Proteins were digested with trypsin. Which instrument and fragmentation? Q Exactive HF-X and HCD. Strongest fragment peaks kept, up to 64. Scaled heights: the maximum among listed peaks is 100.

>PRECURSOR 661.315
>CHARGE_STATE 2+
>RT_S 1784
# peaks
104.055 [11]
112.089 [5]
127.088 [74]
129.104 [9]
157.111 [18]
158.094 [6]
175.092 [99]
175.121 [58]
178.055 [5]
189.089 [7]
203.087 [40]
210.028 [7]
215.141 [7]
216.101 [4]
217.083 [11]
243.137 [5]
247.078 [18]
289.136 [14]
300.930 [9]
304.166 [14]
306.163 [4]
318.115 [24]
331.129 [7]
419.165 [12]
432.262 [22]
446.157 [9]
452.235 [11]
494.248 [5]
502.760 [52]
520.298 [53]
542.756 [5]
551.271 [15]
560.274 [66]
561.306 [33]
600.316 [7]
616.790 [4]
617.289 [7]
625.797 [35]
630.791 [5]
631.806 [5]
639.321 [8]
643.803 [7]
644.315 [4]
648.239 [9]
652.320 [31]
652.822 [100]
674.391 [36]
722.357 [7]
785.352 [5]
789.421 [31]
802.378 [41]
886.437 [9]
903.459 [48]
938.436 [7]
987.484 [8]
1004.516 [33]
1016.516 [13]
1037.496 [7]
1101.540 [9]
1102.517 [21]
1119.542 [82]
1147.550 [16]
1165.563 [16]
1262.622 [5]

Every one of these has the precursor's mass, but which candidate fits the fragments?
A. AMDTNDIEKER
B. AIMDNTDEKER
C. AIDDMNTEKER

A, sequence AMDTNDIEKER. Matched fragment ions of the b and y series: 17 for A, 5 for B and 5 for C.

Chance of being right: 99%
Assigned peaks:
mz,ion
175.121,y1
304.166,y2
432.262,y3
561.306,y4
674.391,y5
789.421,y6
903.459,y7
452.235,y7(2+)
1004.516,y8
502.760,y8(2+)
1119.542,y9
560.274,y9(2+)
625.797,y10(2+)
203.087,b2
318.115,b3
419.165,b4
648.239,b6
157.111,y1-18
158.094,y1-17
886.437,y7-17
987.484,y8-17
494.248,y8-17(2+)
1101.540,y9-18
1102.517,y9-17
551.271,y9-18(2+)
616.790,y10-18(2+)
617.289,y10-17(2+)
175.092,a2
189.089,DT-28 internal
215.141,IE-28 internal
216.101,TN internal
217.083,DT internal
243.137,IE internal
247.078,MD internal
331.129,DTN internal
446.157,DTND internal
104.055,imm. M
112.089,imm. R-17
Probable co-eluting peptide: RQVSESDTIMR/2 at m/z 661.34, with y2 306.163, y4 520.298, b5 600.316, y6 722.357, b7 802.378, y8 938.436, b9 1016.516, b10 1147.550, y10 1165.563